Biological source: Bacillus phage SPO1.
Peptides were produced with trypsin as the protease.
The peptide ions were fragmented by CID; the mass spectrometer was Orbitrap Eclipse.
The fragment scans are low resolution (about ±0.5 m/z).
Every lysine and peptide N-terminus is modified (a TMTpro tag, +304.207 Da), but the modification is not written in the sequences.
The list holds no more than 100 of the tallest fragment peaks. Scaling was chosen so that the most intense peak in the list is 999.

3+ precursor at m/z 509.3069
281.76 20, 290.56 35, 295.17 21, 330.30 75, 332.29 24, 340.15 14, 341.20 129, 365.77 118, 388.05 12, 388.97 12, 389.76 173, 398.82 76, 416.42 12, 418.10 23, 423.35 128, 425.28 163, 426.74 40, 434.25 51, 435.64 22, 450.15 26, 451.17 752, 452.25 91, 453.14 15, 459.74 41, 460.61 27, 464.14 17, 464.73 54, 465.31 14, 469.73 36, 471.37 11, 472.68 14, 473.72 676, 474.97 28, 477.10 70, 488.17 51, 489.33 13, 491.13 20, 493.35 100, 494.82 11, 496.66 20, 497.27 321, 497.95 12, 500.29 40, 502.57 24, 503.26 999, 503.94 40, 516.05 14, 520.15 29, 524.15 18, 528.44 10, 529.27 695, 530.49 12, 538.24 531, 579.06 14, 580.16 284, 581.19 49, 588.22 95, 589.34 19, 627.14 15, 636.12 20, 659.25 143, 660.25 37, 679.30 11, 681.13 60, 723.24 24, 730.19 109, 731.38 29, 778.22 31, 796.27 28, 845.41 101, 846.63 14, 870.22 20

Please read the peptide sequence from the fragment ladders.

From precursor m/z 509.3069 and charge 3+, the neutral mass comes to 1524.899 Da.

y ions: C-terminus first, starting mass water plus a proton (19.018):
y1 451.17: +432.15 = K(+304.21)
y2 580.16: +128.99 = E
y4 796.27: +216.11 = a gap that fits C + L/I, or D + T, or E + S (order open)
Subtract the last y ion from the whole peptide (MH+): 729.64 = a gap, not read here

Series: b; read from: N-terminus; start: a proton (1.007):
b1 418.10: +417.09 = L/I with the terminal +304.21
b3 588.22: +170.12 = a gap that fits A + V, or G + L/I (order open)
b4 659.25: +71.03 = A
b5 730.19: +70.94 = A
b6 845.41: +115.22 = D
The last b ion falls 662.49 short of MH+ minus water, which corresponds to a gap, not read here

Joining the ladders at b 845.41 and y 580.16: 101.34 = T

Sequence with mass gaps: L(170.12 Da)AADTEK. I and L are not distinguished.

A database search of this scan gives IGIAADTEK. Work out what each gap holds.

170.12 Da is GI, whose residues add up to 170.106.
The peptide's calculated mass is 1524.901 Da.

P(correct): 99%
Fragment annotation:
451.17  y1
580.16  y2
290.56  y2++
341.20  y3++
796.27  y4
469.73  y6++
418.10  b1
588.22  b3
659.25  b4
730.19  b5
365.77  b5++
845.41  b6
423.35  b6++
473.72  b7++
538.24  b8++
778.22  y4-H2O
389.76  y4-H2O++
425.28  y5-H2O++
529.27  b8-H2O++
503.26  precursor-H2O+++
452.25  y1 M+1
581.19  y2 M+1
589.34  b3 M+1
660.25  b4 M+1
731.38  b5 M+1